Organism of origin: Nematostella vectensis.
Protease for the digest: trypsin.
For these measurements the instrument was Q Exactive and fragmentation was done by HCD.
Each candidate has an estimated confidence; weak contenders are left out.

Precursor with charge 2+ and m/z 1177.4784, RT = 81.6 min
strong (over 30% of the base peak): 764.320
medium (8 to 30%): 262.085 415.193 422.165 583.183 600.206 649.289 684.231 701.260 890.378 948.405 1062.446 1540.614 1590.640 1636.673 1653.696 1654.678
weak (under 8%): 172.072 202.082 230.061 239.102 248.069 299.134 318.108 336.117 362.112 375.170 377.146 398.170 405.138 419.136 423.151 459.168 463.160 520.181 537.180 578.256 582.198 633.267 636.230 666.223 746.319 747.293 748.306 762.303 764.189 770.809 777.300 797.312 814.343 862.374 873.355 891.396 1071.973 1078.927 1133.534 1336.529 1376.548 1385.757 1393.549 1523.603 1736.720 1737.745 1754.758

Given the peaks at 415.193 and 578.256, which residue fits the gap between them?
The residue matching the gap of 163.063 is tyrosine (Y), residue mass 163.063.

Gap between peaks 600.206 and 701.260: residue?
It works out to 101.054, which fits threonine (T) (residue mass 101.048).

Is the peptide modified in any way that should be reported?
Modified: yes (carbamidomethylation on C11 and carbamidomethylation on C17).

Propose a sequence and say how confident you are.
#1 KNGDYADPSNC(+57.02)NGFITC(+57.02)SNGY	99%

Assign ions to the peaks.
y2 +GY (239.102), y5 +C(+57.02)SN (600.206), y6 +T (701.260), y7 +I (814.343), y14 (1590.640), b4 (415.193), b5 +Y (578.256), b6 +A (649.289), b7 +D (764.320), b9 +PS (948.405), b10 +N (1062.446), b12 +C(+57.02)N (1336.529), b13 +G (1393.549), b14 +F (1540.614), b14++ (770.809), b15 +I (1653.696), b16 +T (1754.758), y3-NH3 (336.117), y4-H2O (422.165), y4-NH3 (423.151), y5-H2O (582.198), y5-NH3 (583.183), y6-NH3 (684.231), y7-NH3 (797.312), b4-NH3 (398.170), b7-H2O (746.319), b7-NH3 (747.293), b14-NH3++ (762.303), b15-NH3 (1636.673), b16-H2O (1736.720), internal NG (172.072), internal SN (202.082), internal C(+57.02)S-H2O (230.061), internal C(+57.02)S (248.069), internal TC(+57.02) (262.085), internal PSN (299.134), internal SNC(+57.02) (362.112), internal ITC(+57.02) (375.170), internal C(+57.02)SNG (419.136), internal PSNC(+57.02) (459.168), internal TC(+57.02)SN (463.160)

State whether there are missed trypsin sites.
Missed after K1; count 1.

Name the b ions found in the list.
b4, b5, b6, b7, b9, b10, b12, b13, b14, b15 and b16.

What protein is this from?
Chitin-binding type-2 domain-containing protein (NEMVEDRAFT_v1g180912, A7RQV4), residues 324 to 344.

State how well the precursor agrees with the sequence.
The m/z should be 1177.4761 in theory, so the error is +2.0 ppm.